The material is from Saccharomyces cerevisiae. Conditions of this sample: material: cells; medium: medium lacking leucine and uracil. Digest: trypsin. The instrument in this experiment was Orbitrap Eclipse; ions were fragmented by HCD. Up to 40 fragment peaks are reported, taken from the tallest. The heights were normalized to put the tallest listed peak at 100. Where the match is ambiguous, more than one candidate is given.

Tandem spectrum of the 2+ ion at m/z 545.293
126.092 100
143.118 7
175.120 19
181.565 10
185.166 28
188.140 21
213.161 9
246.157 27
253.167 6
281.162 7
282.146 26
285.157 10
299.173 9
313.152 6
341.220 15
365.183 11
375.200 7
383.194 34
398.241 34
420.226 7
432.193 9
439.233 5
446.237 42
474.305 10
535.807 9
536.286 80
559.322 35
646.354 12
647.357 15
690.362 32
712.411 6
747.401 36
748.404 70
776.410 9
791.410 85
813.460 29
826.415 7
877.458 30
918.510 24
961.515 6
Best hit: QK(+42.01)TMIAEAR, 0.99
Modifications: acetylation on K2
Molecular formula: C45H80N14O15S
Calculated monoisotopic mass: 1088.5648 Da
Explained intensity: 55%
Bond coverage: 8 of 8
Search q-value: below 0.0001
From protein: Nucleolar GTP-binding protein 1 (NOG1, Q02892)
Residues: 500-508
Organism: Saccharomyces cerevisiae
Measured neutral mass: 1088.571 Da
Fragment assignments: [(175.120, "y(1)"), (246.157, "y(2)"), (375.200, "y(3)"), (446.237, "y(4)"), (559.322, "y(5)"), (690.362, "y(6)"), (791.410, "y(7)"), (961.515, "y(8)"), (299.173, "b(2)"), (281.162, "b(2)-H2O"), (282.146, "b(2)-NH3"), (383.194, "b(3)-NH3"), (826.415, "b(7)-H2O"), (536.286, "precursor-H2O^2"), (126.092, "immonium K(ac)-NH3"), (143.118, "immonium K(ac)")]